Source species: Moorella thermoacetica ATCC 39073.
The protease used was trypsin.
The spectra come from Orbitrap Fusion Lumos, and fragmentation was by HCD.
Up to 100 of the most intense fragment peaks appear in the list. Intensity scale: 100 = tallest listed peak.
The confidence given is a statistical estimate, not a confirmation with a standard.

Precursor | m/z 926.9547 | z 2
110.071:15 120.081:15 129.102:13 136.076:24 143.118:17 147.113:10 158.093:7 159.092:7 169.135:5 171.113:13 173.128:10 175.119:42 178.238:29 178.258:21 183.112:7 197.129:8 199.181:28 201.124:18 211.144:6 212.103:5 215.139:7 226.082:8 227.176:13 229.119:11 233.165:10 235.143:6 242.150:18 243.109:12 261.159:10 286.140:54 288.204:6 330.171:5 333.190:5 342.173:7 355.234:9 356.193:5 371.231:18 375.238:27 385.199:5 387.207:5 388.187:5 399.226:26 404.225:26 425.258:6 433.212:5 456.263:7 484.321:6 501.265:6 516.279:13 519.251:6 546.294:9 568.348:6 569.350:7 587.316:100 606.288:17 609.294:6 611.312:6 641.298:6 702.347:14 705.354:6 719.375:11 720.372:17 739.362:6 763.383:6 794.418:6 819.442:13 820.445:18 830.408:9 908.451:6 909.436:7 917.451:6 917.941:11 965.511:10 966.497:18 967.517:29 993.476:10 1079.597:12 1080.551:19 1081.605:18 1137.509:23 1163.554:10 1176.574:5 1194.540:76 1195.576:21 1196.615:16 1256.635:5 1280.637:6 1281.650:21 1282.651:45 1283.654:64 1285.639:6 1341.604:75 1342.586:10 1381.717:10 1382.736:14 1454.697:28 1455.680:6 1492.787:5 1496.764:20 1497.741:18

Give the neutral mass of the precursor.
1851.895 Da, which is the difference m/z − 1.00728 multiplied by 2.

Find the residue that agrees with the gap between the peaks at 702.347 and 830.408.
Gap: 128.061 | Match: glutamine (Q) | Residue mass: 128.059

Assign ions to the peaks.
175.12: y1 | 288.20: y2 | 375.24: y3 | 587.32: y5 | 702.35: y6 | 830.41: y7 | 993.48: y8 | 1137.51: y10 | 1194.54: y11 | 1341.60: y12 | 1454.70: y13 | 171.11: b2 | 286.14: b3 | 399.23: b4 | 158.09: y1-NH3 | 143.12: a2 | 371.23: a4 | 917.94: prec-H2O 2+ | 120.08: imm. F | 136.08: imm. Y

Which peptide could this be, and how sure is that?
- GIDILFGGSYQDPDSIR (high)

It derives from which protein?
Spore protein YkvP/CgeB glycosyl transferase-like domain-containing protein (Moth_0759, Q2RKG2), residues 155 to 171.